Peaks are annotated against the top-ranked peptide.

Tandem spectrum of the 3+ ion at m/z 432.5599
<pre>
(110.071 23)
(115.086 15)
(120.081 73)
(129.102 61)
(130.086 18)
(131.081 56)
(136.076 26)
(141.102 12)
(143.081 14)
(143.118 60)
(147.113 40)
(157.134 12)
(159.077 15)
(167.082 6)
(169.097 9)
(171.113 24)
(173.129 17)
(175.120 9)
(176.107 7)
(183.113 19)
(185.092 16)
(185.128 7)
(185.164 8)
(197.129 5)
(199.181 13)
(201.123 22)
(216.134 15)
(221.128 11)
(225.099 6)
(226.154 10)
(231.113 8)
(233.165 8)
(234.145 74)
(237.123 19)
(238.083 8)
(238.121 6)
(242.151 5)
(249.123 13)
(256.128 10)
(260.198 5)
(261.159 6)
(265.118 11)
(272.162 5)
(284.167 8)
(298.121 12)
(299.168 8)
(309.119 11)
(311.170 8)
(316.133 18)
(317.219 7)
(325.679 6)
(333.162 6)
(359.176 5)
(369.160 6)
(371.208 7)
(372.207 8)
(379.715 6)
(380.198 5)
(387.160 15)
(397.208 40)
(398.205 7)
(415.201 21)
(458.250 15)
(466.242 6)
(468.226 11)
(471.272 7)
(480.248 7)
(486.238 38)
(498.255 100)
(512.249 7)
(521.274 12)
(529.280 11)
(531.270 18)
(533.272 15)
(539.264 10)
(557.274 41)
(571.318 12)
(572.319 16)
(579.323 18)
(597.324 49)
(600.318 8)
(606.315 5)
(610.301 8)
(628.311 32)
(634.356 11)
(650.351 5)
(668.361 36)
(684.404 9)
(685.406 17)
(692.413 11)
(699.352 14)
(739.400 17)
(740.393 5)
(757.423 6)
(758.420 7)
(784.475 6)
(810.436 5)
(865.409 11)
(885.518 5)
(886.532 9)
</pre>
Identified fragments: 147.113 (y1 +K) | 234.145 (y2 +S) | 397.208 (y3 +Y) | 498.255 (y4 +T) | 597.324 (y5 +V) | 299.168 (y5^2+) | 668.361 (y6 +A) | 739.400 (y7 +A) | 810.436 (y8 +A) | 169.097 (b2 +AP) | 256.128 (b3 +S) | 486.238 (b5 +MV) | 557.274 (b6 +A) | 628.311 (b7 +A) | 699.352 (b8 +A) | 129.102 (y1-18) | 130.086 (y1-17) | 216.134 (y2-18) | 480.248 (y4-18) | 650.351 (y6-18) | 325.679 (y6-18^2+) | 238.121 (b3-18) | 369.160 (b4-18) | 468.226 (b5-18) | 539.264 (b6-18) | 610.301 (b7-18) | 141.102 (a2) | 529.280 (a6) | 600.318 (a7) | 115.086 (AA-28 internal) | 143.081 (AA internal) | 143.118 (VA-28 internal) | 167.082 (PS-18 internal) | 171.113 (VA internal) | 173.129 (VT-28 internal) | 183.113 (VT-18 internal) | 185.092 (PS internal) | 201.123 (VT internal) | 237.123 (TY-28 internal) | 242.151 (VAA internal) | 265.118 (TY internal) | 272.162 (AVT internal) | 298.121 (PSM-18 internal) | 316.133 (PSM internal) | 415.201 (PSMV internal) | 136.076 (Imm-Y)
First choice: APSMVAAAVTYSK - 99%
Mods: none | Elemental formula: C57H94N14O18S | Calculated monoisotopic mass: 1294.6591 Da | Precursor mass error: -1.0 ppm | Bond coverage: 10 of 12 | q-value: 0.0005 | Protein: ATP synthase F(0) complex subunit g, mitochondrial (Atp5mg, Q9CPQ8) | Observed mass: 1294.658 Da | Residues whose order the peaks leave open: A1-P2, M4-V5

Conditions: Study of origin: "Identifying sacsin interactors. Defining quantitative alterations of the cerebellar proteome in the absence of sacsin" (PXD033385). Organisms in this study: Homo sapiens and Mus musculus. Conditions of this sample: strain: C57BL/6; material: cerebellum; genotype: wild type; extract: whole tissue lysate (8 M urea); method: Orbitrap Exploris 480. Digestion protease: trypsin. Fragmentation mode: HCD.